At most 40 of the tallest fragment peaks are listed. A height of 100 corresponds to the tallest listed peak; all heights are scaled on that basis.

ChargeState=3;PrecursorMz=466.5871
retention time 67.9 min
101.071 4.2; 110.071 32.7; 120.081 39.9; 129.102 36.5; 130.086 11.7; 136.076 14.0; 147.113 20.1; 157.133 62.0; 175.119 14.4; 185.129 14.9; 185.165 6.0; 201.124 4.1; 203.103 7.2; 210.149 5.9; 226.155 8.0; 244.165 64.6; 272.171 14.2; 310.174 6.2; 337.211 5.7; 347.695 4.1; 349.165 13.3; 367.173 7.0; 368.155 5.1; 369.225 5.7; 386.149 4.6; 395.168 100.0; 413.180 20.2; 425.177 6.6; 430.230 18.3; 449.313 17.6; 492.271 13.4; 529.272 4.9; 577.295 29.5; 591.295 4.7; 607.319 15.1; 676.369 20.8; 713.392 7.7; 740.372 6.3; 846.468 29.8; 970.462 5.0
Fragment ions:
y1+ +K	147.113
y2+ +P	244.165
y4+ +GE	430.230
y5+ +F	577.295
y6+ +V	676.369
y8+ +GI	846.468
y9++ +H	492.271
y11++ +TE	607.319
b2+ +AL	185.129
y1-H2O+	129.102
y1-NH3+	130.086
y2-H2O+	226.155
b6-H2O+	591.295
a2+	157.133
int. TEH	368.155
int. TEHG	425.177
Imm-H	110.071
Imm-F	120.081
Potential peptides:
* ALTEHGIVFGEPK - very high
Calculated monoisotopic mass: 1396.7351 Da
Precursor mass error: +3.1 ppm
Intensity explained: 61%
Protein: Dihydrolipoyl dehydrogenase (lpd, Q9KPF6)
Position in protein: 68-80
Neutral mass: 1396.739 Da
Residues the ladder does not order: A1-L2, T3-E4, G6-I7, G10-E11

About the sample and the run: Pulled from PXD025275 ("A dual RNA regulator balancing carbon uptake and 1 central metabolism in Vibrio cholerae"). The material is from Vibrio cholerae O1 biovar El Tor str. N16961. Anti-FLAG co-immunoprecipitation from mid-log LB cultures; SP3 cleanup, reduction, alkylation, trypsin digestion; nanoLC on Acclaim PepMap C18 (50 cm) coupled to Q Exactive Plus; Proteome Discoverer SequestHT search. Peptides were generated by digestion with trypsin. Acquisition details: instrument Q Exactive Plus, fragmentation HCD.